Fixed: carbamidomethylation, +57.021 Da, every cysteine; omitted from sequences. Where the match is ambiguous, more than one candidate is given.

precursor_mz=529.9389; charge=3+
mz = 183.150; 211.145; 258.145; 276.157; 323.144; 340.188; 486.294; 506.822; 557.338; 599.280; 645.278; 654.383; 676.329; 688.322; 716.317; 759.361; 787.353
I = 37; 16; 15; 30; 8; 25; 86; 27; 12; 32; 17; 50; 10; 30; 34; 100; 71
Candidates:
* [+27.9949]-CRVNSAAFPAPIEK (prob. 0.70)
* CRVNS[+27.9949]AAFPAPIEK (prob. 0.15)
Localization is not certain.
Precursor neutral mass: 1586.795 Da
Interpreted peaks (top candidate): 183.150: int PI-28; 211.145: int PI; 258.145: y(2)-18; 276.157: y(2); 323.144: b(5)^2; 340.188: int PIE; 486.294: y(4); 557.338: y(5); 645.278: b(5); 654.383: y(6); 688.322: a(6); 716.317: b(6); 759.361: a(7); 787.353: b(7)

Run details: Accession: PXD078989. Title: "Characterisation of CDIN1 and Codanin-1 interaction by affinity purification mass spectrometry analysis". The analysed material came from Homo sapiens. Conditions of this sample: strain: HUDEP-2. Proteolysis was carried out with trypsin. MS2 spectra: HCD, acquired on Q Exactive.